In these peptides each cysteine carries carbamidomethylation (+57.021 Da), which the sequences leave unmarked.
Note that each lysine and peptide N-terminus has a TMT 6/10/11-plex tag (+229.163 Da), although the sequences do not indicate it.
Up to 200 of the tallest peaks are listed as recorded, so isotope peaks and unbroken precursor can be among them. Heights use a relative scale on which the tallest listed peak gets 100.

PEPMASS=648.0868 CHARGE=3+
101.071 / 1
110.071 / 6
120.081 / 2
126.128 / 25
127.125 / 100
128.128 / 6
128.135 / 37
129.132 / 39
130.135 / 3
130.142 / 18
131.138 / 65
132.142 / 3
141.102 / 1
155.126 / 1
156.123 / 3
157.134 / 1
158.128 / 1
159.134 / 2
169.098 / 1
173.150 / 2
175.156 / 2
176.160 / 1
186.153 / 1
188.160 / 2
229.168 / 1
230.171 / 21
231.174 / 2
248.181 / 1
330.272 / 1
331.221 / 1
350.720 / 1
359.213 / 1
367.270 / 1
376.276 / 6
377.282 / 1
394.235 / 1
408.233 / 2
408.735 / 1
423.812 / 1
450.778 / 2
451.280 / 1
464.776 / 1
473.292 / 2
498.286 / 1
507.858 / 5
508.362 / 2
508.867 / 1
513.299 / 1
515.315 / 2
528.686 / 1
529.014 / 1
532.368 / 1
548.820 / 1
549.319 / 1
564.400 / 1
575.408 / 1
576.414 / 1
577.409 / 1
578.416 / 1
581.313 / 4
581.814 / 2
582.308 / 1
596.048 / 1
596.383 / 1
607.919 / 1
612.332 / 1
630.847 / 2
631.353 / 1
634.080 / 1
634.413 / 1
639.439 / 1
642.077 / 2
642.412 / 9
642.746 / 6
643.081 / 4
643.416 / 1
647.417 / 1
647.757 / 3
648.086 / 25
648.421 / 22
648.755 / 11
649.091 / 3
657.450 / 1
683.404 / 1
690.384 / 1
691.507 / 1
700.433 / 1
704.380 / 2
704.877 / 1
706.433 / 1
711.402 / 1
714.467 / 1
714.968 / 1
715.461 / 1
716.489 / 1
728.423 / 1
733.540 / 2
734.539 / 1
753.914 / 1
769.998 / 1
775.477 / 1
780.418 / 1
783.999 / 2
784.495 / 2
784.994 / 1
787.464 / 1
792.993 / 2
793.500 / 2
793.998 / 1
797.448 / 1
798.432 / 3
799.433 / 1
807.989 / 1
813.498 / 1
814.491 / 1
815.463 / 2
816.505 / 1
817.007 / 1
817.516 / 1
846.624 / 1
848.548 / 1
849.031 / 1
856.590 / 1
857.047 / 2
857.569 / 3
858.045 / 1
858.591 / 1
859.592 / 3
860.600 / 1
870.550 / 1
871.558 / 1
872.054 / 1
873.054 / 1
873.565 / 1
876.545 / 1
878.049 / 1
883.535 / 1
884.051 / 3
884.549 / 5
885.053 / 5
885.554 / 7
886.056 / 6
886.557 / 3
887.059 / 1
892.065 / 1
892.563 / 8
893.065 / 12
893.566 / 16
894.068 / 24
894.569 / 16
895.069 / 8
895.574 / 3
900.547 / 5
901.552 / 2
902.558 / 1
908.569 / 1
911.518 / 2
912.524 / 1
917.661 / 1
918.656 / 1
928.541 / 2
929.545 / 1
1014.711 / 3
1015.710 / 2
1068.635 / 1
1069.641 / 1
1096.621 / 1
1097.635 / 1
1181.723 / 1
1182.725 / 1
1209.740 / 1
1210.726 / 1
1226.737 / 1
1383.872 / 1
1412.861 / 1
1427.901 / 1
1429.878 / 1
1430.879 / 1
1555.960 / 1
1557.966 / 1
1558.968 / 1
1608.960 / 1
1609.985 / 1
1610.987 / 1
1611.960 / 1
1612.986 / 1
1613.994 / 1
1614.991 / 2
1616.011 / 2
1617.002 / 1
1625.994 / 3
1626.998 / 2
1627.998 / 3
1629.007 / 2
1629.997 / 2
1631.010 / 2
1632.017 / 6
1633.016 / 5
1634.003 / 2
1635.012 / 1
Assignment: ERGGVSLPALKK [high]
Mods: only the fixed ones | Chemical formula: C79[13C]12H159N20[15N]3O22 | Precursor error: +2.2 ppm | Matched intensity: 65% | Backbone bonds with an ion: 10 of 11 | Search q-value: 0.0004 | Neutral mass: 1941.239 Da | Order taken from the database: none
Explained peaks:
* 376.28 = y1
* 733.54 = y2
* 367.27 = y2²⁺
* 846.62 = y3
* 423.81 = y3²⁺
* 917.66 = y4
* 1014.71 = y5
* 507.86 = y5²⁺
* 564.40 = y6²⁺
* 607.92 = y7²⁺
* 657.45 = y8²⁺
* 714.47 = y10²⁺
* 528.69 = y11³⁺
* 359.21 = b1
* 515.32 = b2
* 728.42 = b5
* 815.46 = b6
* 408.23 = b6²⁺
* 928.54 = b7
* 464.78 = b7²⁺
* 513.30 = b8²⁺
* 1096.62 = b9
* 548.82 = b9²⁺
* 1209.74 = b10
* 784.00 = b11²⁺
* 498.29 = b2-NH3
* 612.33 = b4-NH3
* 711.40 = b5-NH3
* 797.45 = b6-H2O
* 798.43 = b6-NH3
* 911.52 = b7-NH3
* 775.48 = b11-NH3²⁺
* 331.22 = a1
* 700.43 = a5
* 787.46 = a6
* 900.55 = a7
* 1068.64 = a9
* 1181.72 = a10
* 642.08 = precursor-H2O³⁺
* 642.41 = precursor-NH3³⁺
* 648.09 = precursor³⁺
* 639.44 = internal-PALK
* 230.17 = whole tag
* 126.13 = reporter
* 127.13 = reporter
* 128.13 = reporter
* 128.14 = reporter
* 129.13 = reporter
* 130.14 = reporter
* 130.14 = reporter
* 131.14 = reporter
* 132.14 = reporter+i
* 231.17 = whole tag+i
* 377.28 = y1+i
* 408.74 = b6²⁺+i
* 508.36 = y5²⁺+i
* 508.87 = y5²⁺+2i
* 549.32 = b9²⁺+i
* 642.75 = precursor-NH3³⁺+i
* 643.08 = precursor-NH3³⁺+2i
* 643.42 = precursor-NH3³⁺+3i
* 648.42 = precursor³⁺+i
* 648.76 = precursor³⁺+2i
* 649.09 = precursor³⁺+3i
* 714.97 = y10²⁺+i
* 734.54 = y2+i
* 784.50 = b11²⁺+i
* 784.99 = b11²⁺+2i
* 799.43 = b6-NH3+i
* 901.55 = a7+i
* 902.56 = a7+2i
* 912.52 = b7-NH3+i
* 929.55 = b7+i
* 1015.71 = y5+i
* 1069.64 = a9+i
* 1182.73 = a10+i

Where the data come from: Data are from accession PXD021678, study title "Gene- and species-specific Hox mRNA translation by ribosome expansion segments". Sample source (organism): Mus musculus. Proteins were proteolysed with trypsin. The spectra come from LTQ Orbitrap Elite, and fragmentation was by HCD.